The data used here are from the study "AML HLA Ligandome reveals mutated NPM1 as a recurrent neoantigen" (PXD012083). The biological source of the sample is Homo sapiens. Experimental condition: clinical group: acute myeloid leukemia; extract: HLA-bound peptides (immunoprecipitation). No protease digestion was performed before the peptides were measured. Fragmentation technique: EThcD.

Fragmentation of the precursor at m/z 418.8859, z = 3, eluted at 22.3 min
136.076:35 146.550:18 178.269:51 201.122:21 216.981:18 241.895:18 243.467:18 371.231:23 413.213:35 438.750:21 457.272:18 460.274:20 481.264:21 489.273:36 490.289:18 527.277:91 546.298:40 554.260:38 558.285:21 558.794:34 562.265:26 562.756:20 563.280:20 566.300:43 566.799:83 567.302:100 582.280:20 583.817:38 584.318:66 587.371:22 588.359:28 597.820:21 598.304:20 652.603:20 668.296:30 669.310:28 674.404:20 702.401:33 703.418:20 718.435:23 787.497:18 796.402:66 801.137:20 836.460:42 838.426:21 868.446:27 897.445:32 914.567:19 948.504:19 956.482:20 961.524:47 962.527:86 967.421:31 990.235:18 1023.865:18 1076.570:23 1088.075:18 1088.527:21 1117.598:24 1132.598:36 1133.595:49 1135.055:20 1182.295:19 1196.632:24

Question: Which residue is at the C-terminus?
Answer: S (serine).

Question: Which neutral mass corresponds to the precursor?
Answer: 1253.636 Da [(m/z − 1.00728) × 3].

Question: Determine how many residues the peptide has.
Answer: Peptide length = 11 residues.

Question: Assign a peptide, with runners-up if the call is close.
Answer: YNTASNKTRLS (prob. 99%)

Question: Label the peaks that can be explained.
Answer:
ion	m/z
b10-NH3²⁺+i	567.302
c9²⁺	527.277
z9+H	962.527
b10-NH3²⁺	566.799
c7	796.402
z9	961.524
b10-H2O²⁺	566.300
y10²⁺	546.298
c10²⁺	583.817
c5	554.260
y9²⁺	489.273
immonium Y	136.076
p-NH3³⁺	413.213
z6	702.401
c8	897.445
c6	668.296
z5	588.359
z10+H	1076.570
y6	718.435
y8²⁺	438.750
z9²⁺	481.264
y2-H2O	201.122

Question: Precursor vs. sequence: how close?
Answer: The computed m/z is 418.8861; the error is therefore -0.4 ppm.